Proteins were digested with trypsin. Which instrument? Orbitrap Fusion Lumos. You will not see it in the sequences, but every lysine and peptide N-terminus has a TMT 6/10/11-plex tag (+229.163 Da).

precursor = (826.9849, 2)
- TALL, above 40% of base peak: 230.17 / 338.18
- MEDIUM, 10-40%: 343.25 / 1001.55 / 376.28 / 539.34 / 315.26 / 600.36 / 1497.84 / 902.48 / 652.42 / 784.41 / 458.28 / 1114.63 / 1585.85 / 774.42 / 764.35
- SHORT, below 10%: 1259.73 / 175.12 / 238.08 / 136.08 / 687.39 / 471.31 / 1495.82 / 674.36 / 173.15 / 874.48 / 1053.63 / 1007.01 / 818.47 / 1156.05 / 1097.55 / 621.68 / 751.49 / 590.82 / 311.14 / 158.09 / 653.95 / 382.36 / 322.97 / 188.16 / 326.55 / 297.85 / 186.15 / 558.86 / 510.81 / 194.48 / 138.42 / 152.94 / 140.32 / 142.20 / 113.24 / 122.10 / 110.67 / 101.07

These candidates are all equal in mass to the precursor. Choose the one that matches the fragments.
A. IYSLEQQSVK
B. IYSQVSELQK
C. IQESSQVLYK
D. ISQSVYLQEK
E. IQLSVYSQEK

C. For the b and y ions, the match counts are 2 for A, 2 for B, 12 for C, 2 for D and 3 for E.

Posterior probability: 99%
Fragment ions:
376.28	y1
539.34	y2
652.42	y3
751.49	y4
343.25	b1
471.31	b2
600.36	b3
687.39	b4
774.42	b5
902.48	b6
1001.55	b7
1114.63	b8
315.26	a1
874.48	a6
818.47	precursor-NH3 2+
101.07	Imm-Q
136.08	Imm-Y
230.17	whole tag